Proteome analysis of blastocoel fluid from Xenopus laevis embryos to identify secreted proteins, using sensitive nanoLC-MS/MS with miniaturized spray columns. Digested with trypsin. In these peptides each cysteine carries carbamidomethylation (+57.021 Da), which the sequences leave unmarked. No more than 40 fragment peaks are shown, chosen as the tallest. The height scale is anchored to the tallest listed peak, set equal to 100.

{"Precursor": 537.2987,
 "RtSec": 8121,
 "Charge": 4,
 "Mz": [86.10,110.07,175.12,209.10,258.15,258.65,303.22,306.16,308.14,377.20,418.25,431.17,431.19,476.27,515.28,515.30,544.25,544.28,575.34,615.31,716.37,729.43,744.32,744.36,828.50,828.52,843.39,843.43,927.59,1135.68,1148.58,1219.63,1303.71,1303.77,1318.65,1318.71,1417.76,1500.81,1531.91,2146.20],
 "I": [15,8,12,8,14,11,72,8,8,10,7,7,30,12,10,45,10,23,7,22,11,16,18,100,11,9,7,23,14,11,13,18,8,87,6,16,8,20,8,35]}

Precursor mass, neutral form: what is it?
2145.166 Da, obtained as 4 × (m/z − 1.00728).

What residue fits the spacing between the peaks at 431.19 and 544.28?
Observed difference: 113.09. Matching residue: leucine or isoleucine (L/I). Residue mass: 113.08.

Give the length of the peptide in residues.
It contains 19 residues.

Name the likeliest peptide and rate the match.
RCNLAEVPAHAVVTLPDKR
Assignment confidence: high, 99%

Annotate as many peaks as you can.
{"86.10": "immonium L/I", "110.07": "immonium H", "175.12": "y1", "209.10": "int AH", "258.15": "y4^2", "303.22": "y2", "306.16": "int PAH", "377.20": "int PAHA", "418.25": "y3", "431.19": "b3", "476.27": "int PAHAV", "515.30": "y4", "544.28": "b4", "575.34": "int PAHAVV", "615.31": "b5", "716.37": "a6", "729.43": "y6", "744.36": "b6", "828.50": "y7", "843.43": "b7", "927.59": "y8", "1135.68": "y10", "1148.58": "b10", "1219.63": "b11", "1303.77": "y12", "1318.71": "b12", "1417.76": "b13", "1500.81": "b14-H2O", "1531.91": "y14", "2146.20": "precursor"}

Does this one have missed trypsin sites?
2 missed: after R1 and K18.